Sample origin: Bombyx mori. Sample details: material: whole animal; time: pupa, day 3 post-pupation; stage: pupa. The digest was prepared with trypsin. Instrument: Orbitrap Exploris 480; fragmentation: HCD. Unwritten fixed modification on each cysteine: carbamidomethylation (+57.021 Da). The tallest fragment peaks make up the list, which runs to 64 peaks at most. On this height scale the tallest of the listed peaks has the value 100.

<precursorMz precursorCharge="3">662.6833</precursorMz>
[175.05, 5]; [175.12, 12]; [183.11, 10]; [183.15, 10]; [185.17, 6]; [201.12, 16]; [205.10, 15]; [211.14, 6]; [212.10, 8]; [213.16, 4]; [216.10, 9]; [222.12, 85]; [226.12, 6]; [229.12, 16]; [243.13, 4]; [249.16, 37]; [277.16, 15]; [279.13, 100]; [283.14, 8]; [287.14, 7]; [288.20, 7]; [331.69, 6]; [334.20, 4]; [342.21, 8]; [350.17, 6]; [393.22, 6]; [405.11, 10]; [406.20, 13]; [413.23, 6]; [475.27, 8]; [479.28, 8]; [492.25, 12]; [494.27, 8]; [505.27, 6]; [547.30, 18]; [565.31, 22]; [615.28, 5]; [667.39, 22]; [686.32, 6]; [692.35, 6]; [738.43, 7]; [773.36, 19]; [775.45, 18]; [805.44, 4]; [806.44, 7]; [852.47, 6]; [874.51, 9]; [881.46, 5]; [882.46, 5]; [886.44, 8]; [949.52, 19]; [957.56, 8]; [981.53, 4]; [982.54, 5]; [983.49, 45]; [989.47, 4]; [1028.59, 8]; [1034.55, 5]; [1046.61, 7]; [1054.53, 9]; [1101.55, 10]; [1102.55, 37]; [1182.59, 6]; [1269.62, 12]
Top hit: YIEVLVSGAAPLSASDTHR (99%)
Mods: none
Formula: C87H140N24O29
Calculated monoisotopic mass: 1985.0218 Da
Precursor mass error: +3.2 ppm
Cleavages seen: 13 of 18
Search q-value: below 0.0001
Source protein: Luciferin 4-monooxygenase (101747041, A0A8R1WI92)
Location: 330-348
Measured neutral mass: 1985.028 Da
Residues whose order the peaks leave open: Y1-I2, L5-V6, G8-A9, S15-D16, T17-H18
Matched peaks: 175.12 y1, 413.23 y3, 615.28 y5, 686.32 y6, 773.36 y7, 886.44 y8, 983.49 y9, 492.25 y9^2, 1054.53 y10, 1182.59 y12, 1269.62 y13, 277.16 b2, 406.20 b3, 505.27 b4, 249.16 a2, 216.10 SGA internal, 287.14 SGAA internal, 342.21 IEV internal